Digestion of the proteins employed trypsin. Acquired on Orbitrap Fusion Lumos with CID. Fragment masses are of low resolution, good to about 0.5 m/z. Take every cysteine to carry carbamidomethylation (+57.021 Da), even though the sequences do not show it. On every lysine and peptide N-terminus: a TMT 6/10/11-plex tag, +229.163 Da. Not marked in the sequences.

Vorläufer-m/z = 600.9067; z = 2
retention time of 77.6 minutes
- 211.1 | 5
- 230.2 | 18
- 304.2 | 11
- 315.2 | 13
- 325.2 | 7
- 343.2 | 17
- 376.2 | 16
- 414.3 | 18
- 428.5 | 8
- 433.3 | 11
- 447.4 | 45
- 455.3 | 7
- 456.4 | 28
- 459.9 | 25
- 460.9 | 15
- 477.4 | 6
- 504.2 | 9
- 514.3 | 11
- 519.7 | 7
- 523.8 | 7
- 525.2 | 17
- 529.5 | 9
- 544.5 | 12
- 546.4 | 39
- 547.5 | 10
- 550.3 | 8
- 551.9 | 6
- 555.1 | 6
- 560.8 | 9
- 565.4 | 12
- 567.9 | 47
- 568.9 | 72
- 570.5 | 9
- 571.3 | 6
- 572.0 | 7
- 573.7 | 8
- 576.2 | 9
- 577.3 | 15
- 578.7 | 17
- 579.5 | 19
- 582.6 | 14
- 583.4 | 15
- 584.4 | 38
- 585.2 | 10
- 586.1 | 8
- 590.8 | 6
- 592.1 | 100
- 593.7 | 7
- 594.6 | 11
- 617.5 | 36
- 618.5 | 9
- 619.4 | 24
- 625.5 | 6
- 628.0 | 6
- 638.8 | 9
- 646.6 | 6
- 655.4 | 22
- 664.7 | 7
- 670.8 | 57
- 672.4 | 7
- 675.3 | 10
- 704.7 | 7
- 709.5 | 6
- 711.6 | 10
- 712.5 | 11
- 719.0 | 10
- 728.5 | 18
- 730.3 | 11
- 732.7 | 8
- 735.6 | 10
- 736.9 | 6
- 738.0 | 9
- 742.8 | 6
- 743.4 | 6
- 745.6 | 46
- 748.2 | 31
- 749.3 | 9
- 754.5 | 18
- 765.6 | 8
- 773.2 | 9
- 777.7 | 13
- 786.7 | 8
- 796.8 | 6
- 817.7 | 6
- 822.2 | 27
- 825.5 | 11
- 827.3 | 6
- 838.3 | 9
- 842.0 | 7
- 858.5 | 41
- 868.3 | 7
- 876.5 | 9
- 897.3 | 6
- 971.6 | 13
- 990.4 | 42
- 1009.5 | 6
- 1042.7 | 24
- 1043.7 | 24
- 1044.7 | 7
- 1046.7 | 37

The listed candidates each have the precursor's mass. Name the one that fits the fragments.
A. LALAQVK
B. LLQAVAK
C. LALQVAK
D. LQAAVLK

The answer is B.

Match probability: 99%
Matched peaks:
315.2,a1
343.2,b1
376.2,y1
447.4,y2
456.4,b2
546.4,y3
547.5,y3 iso1
584.4,b3
585.2,b3 iso1
592.1,p-H2O(2+)
617.5,y4
618.5,y4 iso1
655.4,b4
728.5,y5-NH3
745.6,y5
754.5,b5
825.5,b6
858.5,y6